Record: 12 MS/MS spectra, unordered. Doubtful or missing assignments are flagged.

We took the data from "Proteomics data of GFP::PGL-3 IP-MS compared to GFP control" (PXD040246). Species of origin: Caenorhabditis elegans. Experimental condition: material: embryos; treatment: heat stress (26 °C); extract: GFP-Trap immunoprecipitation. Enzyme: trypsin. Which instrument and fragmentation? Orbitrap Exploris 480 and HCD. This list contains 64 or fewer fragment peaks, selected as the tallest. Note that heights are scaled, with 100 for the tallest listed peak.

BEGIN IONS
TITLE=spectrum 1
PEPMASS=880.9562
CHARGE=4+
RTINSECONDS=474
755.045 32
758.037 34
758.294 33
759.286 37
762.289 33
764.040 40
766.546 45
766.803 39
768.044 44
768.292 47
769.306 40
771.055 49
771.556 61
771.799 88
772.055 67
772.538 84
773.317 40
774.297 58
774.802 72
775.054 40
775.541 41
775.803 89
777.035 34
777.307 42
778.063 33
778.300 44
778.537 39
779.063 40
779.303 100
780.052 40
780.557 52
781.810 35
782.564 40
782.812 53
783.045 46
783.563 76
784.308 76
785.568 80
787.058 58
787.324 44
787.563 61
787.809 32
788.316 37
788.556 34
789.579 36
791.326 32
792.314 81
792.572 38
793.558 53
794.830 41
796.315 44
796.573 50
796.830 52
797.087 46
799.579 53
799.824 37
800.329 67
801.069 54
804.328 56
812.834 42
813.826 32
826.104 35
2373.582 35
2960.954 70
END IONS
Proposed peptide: none found

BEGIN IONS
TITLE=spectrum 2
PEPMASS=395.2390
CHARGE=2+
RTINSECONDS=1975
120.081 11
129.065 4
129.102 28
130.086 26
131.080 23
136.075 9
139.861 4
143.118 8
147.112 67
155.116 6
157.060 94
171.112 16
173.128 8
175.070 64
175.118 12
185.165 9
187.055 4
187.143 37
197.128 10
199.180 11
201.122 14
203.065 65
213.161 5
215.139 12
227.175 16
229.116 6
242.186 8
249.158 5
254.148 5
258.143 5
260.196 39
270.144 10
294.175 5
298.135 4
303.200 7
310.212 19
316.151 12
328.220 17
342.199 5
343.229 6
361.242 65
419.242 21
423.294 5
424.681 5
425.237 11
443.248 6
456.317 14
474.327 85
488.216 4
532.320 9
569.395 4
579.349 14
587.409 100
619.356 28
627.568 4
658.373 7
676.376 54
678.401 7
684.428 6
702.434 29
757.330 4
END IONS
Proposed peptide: SDILTLK, probability 98%
PTMs: none
Explained intensity: 65%
Bonds covered: 6 of 6
Organism: Caenorhabditis elegans
Order not shown by the fragments: none
Matched peaks: 147.112 y1, 260.196 y2, 361.242 y3, 474.327 y4, 587.409 y5, 702.434 y6, 203.065 b2, 316.151 b3, 129.102 y1-H2O, 130.086 y1-NH3, 242.186 y2-H2O, 343.229 y3-H2O, 456.317 y4-H2O, 569.395 y5-H2O, 684.428 y6-H2O, 298.135 b3-H2O, 175.070 a2, 187.143 int LT-CO, 197.128 int LT-H2O, 199.180 int IL-CO, 201.122 int DI-CO, 215.139 int LT, 227.175 int IL, 229.116 int DI, 310.212 int ILT-H2O, 328.220 int ILT, 342.199 int DIL, 443.248 int DILT

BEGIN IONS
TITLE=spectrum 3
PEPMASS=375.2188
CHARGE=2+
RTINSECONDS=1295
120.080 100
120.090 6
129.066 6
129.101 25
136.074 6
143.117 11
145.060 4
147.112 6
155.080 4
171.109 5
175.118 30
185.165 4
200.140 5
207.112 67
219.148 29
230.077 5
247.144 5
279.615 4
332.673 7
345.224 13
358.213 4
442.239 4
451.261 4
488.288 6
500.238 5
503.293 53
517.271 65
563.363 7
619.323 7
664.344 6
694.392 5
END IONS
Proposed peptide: unidentified

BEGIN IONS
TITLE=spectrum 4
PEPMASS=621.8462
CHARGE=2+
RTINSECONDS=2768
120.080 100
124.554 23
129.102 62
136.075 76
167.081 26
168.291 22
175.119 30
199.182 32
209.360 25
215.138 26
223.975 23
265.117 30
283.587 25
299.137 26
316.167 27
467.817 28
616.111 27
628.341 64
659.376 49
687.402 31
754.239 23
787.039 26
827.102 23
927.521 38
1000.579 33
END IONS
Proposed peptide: no peptide assigned

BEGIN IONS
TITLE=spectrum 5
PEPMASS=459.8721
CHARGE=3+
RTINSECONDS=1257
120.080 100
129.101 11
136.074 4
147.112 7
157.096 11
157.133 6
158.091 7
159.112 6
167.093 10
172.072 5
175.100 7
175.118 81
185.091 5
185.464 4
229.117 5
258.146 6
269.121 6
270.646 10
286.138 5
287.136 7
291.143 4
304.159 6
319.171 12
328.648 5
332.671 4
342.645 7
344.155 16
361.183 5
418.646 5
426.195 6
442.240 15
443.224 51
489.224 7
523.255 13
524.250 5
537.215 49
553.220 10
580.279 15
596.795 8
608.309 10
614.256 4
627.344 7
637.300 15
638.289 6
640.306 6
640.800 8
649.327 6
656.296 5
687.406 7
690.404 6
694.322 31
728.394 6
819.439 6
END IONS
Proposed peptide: not identified

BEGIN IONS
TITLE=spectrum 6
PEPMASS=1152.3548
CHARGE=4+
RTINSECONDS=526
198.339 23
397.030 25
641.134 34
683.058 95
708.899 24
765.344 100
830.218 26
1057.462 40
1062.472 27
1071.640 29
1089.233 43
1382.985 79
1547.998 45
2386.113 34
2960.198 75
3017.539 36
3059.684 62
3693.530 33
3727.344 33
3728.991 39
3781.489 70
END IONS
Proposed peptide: not identified

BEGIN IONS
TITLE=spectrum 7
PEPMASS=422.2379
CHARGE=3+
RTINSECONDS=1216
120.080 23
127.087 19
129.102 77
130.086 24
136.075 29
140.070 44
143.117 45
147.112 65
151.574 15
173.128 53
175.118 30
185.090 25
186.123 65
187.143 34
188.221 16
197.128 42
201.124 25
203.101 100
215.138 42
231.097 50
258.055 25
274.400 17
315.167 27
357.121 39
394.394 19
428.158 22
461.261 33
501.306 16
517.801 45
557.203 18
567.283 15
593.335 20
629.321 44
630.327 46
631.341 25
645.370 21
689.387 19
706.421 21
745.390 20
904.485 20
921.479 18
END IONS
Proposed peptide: not identified

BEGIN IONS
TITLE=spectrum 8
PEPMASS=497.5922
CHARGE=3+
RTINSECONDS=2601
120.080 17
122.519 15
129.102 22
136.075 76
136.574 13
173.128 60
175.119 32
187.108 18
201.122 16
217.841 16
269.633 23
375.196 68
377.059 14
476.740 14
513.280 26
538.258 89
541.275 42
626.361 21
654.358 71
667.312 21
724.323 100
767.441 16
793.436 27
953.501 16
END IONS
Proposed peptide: unknown

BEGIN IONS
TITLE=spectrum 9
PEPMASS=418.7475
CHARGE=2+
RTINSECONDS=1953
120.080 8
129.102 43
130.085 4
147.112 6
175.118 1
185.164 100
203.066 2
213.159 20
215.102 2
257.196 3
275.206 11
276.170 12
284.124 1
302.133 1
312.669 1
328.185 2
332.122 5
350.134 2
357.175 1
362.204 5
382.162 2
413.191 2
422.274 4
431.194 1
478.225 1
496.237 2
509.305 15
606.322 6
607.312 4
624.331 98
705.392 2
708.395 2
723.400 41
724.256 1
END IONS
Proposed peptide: LVKYEGK, probability 65%
Matched peaks: 147.112 y1, 496.237 y4, 624.331 y5, 312.669 y5++, 723.400 y6, 362.204 y6++, 213.159 b2, 129.102 y1-H2O, 130.085 y1-NH3, 478.225 y4-H2O, 606.322 y5-H2O, 705.392 y6-H2O, 185.164 a2, 332.122 int YEG-H2O, 350.134 int YEG

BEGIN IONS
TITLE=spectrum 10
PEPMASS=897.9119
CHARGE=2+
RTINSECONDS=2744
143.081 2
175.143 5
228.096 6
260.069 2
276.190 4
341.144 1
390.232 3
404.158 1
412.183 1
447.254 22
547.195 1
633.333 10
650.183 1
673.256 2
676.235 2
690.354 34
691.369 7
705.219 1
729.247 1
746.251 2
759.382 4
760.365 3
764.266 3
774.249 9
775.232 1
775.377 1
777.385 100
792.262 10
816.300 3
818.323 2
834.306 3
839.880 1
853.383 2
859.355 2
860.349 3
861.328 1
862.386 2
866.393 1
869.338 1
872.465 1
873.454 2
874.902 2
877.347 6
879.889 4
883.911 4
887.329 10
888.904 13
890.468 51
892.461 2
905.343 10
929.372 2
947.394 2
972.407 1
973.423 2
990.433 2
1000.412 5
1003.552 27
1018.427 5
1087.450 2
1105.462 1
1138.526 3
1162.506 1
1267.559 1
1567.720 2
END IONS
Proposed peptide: none found

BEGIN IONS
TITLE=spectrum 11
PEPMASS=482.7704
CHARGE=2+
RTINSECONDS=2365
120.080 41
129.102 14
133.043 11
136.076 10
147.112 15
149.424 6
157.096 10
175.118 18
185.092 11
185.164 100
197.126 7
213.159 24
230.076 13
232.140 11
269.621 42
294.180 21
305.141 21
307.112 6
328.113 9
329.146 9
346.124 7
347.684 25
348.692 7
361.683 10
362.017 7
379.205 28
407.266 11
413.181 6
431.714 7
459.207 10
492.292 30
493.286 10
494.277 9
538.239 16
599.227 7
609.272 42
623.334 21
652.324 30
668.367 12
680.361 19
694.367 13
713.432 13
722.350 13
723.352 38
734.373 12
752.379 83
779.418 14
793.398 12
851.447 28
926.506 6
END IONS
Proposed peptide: LVETDLFK, probability 95%
PTMs: none
Explained intensity: 42%
Bonds covered: 6 of 7
Organism: Caenorhabditis elegans
Order not shown by the fragments: T4-D5
Matched peaks: 147.112 y1, 294.180 y2, 407.266 y3, 623.334 y5, 752.379 y6, 851.447 y7, 213.159 b2, 129.102 y1-H2O, 734.373 y6-H2O, 185.164 a2, 328.113 int ETD-H2O, 346.124 int ETD, 459.207 int ETDL, 120.080 imm F

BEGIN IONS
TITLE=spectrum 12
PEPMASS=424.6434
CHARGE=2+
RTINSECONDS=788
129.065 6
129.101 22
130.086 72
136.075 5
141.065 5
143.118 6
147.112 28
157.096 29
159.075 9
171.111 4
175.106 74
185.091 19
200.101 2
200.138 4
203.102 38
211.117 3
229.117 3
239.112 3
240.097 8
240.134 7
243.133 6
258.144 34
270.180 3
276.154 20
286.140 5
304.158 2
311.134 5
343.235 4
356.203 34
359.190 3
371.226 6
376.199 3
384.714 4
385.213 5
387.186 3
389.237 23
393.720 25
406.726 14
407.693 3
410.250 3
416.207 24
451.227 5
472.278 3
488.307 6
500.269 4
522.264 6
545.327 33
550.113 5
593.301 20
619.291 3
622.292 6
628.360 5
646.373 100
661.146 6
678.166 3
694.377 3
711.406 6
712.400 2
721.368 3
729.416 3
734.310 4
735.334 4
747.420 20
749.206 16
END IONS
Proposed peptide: unknown